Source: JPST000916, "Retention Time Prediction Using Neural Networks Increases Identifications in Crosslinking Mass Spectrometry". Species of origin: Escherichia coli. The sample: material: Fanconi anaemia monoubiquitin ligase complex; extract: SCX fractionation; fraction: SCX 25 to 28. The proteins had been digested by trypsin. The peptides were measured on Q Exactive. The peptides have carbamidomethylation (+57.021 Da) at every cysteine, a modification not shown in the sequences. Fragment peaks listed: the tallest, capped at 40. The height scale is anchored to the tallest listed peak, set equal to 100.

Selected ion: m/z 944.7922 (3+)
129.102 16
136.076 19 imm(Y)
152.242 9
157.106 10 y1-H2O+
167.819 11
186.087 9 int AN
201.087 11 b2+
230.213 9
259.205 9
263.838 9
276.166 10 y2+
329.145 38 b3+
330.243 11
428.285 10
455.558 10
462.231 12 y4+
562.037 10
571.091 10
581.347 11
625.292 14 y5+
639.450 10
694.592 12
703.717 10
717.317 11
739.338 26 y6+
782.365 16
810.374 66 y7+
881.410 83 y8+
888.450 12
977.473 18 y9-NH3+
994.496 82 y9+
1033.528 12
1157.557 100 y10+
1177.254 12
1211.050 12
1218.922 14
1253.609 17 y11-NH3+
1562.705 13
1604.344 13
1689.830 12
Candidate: AEQWATGLKYDANNIYLAANYGETR - 90%
Calculated monoisotopic mass: 2831.3515 Da
Taxon: Escherichia coli